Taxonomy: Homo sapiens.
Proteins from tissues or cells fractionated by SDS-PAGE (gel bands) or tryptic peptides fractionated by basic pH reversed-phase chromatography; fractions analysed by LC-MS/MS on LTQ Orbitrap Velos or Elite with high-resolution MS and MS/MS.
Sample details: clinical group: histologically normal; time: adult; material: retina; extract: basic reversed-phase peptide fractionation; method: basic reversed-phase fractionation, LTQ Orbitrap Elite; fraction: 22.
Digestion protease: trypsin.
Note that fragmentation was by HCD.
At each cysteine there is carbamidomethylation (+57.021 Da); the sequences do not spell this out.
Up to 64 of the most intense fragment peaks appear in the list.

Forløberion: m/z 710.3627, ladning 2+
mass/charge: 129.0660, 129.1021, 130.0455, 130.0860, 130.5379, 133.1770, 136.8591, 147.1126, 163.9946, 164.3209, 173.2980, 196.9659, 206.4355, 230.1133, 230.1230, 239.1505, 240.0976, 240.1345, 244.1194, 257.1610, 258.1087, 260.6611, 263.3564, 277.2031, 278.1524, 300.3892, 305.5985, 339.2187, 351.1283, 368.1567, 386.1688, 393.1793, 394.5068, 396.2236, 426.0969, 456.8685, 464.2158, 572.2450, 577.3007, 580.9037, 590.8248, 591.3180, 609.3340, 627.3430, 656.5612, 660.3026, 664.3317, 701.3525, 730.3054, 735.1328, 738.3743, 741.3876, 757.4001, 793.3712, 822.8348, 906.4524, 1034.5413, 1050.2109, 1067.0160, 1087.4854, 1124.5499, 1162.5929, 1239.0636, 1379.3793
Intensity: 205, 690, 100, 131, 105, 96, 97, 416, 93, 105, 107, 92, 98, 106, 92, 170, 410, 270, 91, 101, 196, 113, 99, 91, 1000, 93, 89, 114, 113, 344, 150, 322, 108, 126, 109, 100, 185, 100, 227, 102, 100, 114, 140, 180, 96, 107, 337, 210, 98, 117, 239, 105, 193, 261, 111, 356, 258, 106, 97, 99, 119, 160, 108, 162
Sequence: EQQKLESIADMK, 0.99
PTMs: none | Formula: C59H102N16O22S | Calculated mass: 1418.7075 Da | Error: +2.3 ppm | Matched intensity: 57% | Cleavages seen: 10 of 11 | From protein: Vacuolar protein sorting-associated protein 45 (VPS45, Q9NRW7) | Position in protein: 301-312 | Measured neutral mass: 1418.711 Da
Ion assignments: 129.1021 [y1-H2O] | 130.0860 [y1-NH3] | 147.1126 [y1] | 230.1133 [a2] | 240.0976 [b2-H2O] | 257.1610 [internal QK] | 258.1087 [b2] | 278.1524 [y2] | 368.1567 [b3-H2O] | 386.1688 [b3] | 393.1793 [y3] | 464.2158 [y4] | 577.3007 [y5] | 609.3340 [b5-H2O] | 627.3430 [b5] | 664.3317 [y6] | 701.3525 [precursor-H2O++] | 738.3743 [b6-H2O] | 793.3712 [y7] | 906.4524 [y8] | 1034.5413 [y9] | 1124.5499 [b10-H2O]